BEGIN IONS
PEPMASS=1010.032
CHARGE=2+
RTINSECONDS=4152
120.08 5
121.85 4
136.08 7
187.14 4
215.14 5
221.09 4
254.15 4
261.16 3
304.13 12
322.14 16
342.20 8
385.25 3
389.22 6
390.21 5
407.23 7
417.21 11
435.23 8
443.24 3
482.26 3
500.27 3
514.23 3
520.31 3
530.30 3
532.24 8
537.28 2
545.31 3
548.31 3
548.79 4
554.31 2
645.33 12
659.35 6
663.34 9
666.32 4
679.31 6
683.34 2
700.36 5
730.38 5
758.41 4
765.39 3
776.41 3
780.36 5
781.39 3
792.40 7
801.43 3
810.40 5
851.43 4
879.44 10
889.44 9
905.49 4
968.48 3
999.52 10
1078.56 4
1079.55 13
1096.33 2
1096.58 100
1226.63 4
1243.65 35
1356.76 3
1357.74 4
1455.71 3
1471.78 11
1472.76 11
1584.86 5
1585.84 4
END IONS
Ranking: {"YGTIIDIFPPTAANNNVAK": "high, 99%"}
Chemical formula: C92H143N23O28 | Monoisotopic mass: 2018.0473 Da | Backbone bonds with an ion: 12 of 18 | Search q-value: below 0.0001 | Species: Saccharomyces cerevisiae | Neutral mass: 2018.049 Da | Order not fixed by the main ion series: Y1-G2, P10-T11, N15-K19
Interpreted peaks:
Imm-F 120.08
Imm-Y 136.08
int TI-CO 187.14
int TI 215.14
b2 221.09
b3-H2O 304.13
b3 322.14
int IID 342.20
a4 407.23
b4-H2O 417.21
b4 435.23
y10 2+ 500.27
a5 520.31
b5-H2O 530.30
y5 545.31
b5 548.31
y11 2+ 548.79
b6-H2O 645.33
y6 659.35
b6 663.34
y7 730.38
b7-H2O 758.41
y8 801.43
b8-H2O 905.49
y10 999.52
y11-H2O 1078.56
y11-NH3 1079.55
y11 1096.58
y12-NH3 1226.63
y12 1243.65
y14 1471.78
y15 1584.86

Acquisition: In terms of species, the sample is from Saccharomyces cerevisiae. Recorded for this sample: material: mitochondria; genotype: wild type; method: Orbitrap Exploris 480, DDA positive mode. The sample was digested using trypsin. Precursors were fragmented using HCD.